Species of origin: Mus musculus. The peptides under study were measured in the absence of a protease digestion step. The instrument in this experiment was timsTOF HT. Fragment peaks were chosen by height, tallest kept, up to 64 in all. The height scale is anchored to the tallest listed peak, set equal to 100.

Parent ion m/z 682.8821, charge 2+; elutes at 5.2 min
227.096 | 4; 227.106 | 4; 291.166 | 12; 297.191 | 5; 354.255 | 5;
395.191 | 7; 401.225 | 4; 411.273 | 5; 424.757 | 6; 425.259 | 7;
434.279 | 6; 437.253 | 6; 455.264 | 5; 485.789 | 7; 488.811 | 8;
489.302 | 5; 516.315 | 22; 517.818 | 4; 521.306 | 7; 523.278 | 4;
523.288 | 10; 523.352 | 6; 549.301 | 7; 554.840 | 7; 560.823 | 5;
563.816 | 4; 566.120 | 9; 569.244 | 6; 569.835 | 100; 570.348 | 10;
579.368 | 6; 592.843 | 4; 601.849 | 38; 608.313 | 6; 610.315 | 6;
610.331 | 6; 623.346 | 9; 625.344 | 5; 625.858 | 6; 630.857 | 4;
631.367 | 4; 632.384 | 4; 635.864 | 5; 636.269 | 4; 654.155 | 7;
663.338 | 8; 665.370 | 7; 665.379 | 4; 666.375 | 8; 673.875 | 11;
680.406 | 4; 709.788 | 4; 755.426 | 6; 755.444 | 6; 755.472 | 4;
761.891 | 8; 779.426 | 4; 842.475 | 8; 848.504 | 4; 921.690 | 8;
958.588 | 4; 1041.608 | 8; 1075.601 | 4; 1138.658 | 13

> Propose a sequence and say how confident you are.
PEPAKSAPAPKKGS (99%)

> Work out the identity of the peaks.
{"227.106": "b2", "291.166": "y3", "297.191": "int PAK", "395.191": "b4", "411.273": "int PKKG", "455.264": "int PAKSA", "485.789": "y10^2+", "516.315": "y5", "521.306": "y11^2+", "523.288": "b5", "560.823": "y12-H2O^2+", "569.835": "y12^2+", "592.843": "b12-H2O^2+", "601.849": "b12^2+", "610.315": "b6", "625.344": "y13-H2O^2+", "673.875": "prec-H2O^2+", "755.444": "y8", "842.475": "y9", "1041.608": "y11", "1138.658": "y12"}

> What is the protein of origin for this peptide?
Histone H2B type 1-C/E/G (H2bc4, Q6ZWY9), residues 2 to 15 (not unique: other genes encoding it, 5).

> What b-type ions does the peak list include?
b2, b4, b5, b6 and b12.

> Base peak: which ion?
Peak at m/z 569.835, assigned y12^2+: the last 12 residues (PAKSAPAPKKGS), charge 2+.